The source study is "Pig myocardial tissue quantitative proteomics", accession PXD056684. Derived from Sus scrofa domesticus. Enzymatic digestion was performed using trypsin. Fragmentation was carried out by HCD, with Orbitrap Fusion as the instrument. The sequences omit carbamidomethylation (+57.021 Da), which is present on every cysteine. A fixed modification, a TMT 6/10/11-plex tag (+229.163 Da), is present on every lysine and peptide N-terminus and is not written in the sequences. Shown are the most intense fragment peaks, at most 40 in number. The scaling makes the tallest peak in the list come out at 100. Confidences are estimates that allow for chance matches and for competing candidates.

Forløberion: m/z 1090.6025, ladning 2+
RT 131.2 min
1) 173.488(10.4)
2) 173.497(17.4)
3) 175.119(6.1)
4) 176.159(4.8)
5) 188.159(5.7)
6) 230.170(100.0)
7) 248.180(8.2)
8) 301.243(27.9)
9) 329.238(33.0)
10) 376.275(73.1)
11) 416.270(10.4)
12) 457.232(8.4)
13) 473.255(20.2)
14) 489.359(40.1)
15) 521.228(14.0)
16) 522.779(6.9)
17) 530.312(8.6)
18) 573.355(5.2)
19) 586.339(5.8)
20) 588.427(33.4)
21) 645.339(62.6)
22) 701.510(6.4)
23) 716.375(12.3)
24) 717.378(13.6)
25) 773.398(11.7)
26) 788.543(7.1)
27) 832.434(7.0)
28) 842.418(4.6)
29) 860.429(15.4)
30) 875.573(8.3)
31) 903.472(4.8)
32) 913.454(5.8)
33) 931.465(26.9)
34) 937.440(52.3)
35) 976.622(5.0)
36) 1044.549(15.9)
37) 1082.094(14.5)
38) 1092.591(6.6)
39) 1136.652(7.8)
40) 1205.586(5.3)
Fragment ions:
230.170 whole tag
376.275 y1
645.339 b4
489.359 y2
588.427 y3
329.238 b1
301.243 a1
931.465 b8
1044.549 b9
860.429 b7
1082.094 precursor-NH3 2+
716.375 b5
773.398 b6
416.270 b2
530.312 b3
875.573 y6
1136.652 y8
788.543 y5
832.434 a7
701.510 y4
913.454 b8-H2O
976.622 y7
903.472 a8
842.418 b7-H2O
Matches: {"VSNDAGSALCTSSIVIK": "99%"}
Molecular formula: C87[13C]8H164N22[15N]2O31S | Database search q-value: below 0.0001